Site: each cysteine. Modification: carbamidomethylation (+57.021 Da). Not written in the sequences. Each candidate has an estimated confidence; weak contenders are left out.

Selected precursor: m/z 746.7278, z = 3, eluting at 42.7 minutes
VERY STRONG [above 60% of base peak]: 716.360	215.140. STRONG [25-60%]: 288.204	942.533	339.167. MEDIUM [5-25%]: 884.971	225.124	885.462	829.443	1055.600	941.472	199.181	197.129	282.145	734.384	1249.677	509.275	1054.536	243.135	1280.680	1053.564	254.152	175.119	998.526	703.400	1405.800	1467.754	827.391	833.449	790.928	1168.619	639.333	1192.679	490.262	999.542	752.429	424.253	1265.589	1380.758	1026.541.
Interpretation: ELGGLGMLSMGHILIPESDLR
Reliability: confident
Runners-up: none
Chemical formula: C97H164N26O30S2
Error: +3.0 ppm
Matched intensity: 71%
Bonds covered: 14 of 20
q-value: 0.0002
Observed mass: 2237.162 Da
Marked peaks: 175.119 y1, 215.140 a2, 225.124 b2-H2O, 243.135 b2, 282.145 b3-H2O, 288.204 y2, 339.167 b4-H2O, 490.262 y4, 509.275 b6-H2O, 716.360 y6, 734.384 y13²⁺, 790.928 y14²⁺, 829.443 y7, 884.971 y16²⁺, 942.533 y8, 998.526 y19²⁺, 1055.600 y9, 1192.679 y10, 1249.677 y11, 1380.758 y12, 1467.754 y13

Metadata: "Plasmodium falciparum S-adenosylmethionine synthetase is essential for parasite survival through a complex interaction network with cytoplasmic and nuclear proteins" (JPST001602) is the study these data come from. Conditions of this sample: organism: Plasmodium falciparum; strain: NF54; extract: streptavidin pull-down of biotinylated proteins; method: nanoLC-MS/MS Orbitrap Exploris 480 DDA positive mode. Digest: trypsin. The data were collected using HCD fragmentation.